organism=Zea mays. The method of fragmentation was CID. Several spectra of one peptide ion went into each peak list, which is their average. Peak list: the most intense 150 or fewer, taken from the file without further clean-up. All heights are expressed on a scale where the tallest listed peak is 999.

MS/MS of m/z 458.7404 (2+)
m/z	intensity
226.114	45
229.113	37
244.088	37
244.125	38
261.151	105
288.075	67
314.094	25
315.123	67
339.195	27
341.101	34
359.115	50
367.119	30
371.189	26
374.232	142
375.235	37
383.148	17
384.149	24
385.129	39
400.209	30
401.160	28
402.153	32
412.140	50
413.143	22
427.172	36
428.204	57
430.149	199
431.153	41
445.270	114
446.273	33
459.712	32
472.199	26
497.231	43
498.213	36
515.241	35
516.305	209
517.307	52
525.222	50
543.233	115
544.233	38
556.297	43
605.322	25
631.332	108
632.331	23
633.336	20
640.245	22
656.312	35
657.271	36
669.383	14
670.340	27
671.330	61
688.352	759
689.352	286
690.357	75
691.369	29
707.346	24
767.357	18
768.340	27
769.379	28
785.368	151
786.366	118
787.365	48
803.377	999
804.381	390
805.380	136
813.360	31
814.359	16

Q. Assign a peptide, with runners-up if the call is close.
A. LDGDAALNK [firm, 99%]

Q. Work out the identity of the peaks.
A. 261.151 [y2]; 374.232 [y3]; 445.270 [y4]; 516.305 [y5]; 631.332 [y6]; 688.352 [y7]; 803.377 [y8]; 229.113 [b2]; 401.160 [b4]; 472.199 [b5]; 543.233 [b6]; 656.312 [b7]; 244.125 [y2-NH3]; 670.340 [y7-H2O]; 671.330 [y7-NH3]; 785.368 [y8-H2O]; 383.148 [b4-H2O]; 525.222 [b6-H2O]; 515.241 [a6]; 244.088 [internal GDA]; 288.075 [internal DGD]; 315.123 [internal GDAA]; 359.115 [internal DGDA]; 371.189 [internal DAAL]; 375.235 [y3 13C]; 446.273 [y4 13C]; 517.307 [y5 13C]; 544.233 [b6 13C]; 632.331 [y6 13C]; 689.352 [y7 13C]; 690.357 [y7 13C2]; 691.369 [y7 13C3]; 786.366 [y8-H2O 13C]; 787.365 [y8-H2O 13C2]; 804.381 [y8 13C]; 805.380 [y8 13C2]

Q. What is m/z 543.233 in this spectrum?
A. The peak at m/z 543.233 belongs to b6, i.e. the first 6 residues (LDGDAA), charge 1+.

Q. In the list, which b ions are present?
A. b2, b4, b5, b6 and b7.

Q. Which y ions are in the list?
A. y2, y3, y4, y5, y6, y7 and y8.

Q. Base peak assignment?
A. The ion at m/z 803.377 is y8, corresponding to the last 8 residues (DGDAALNK), charge 1+.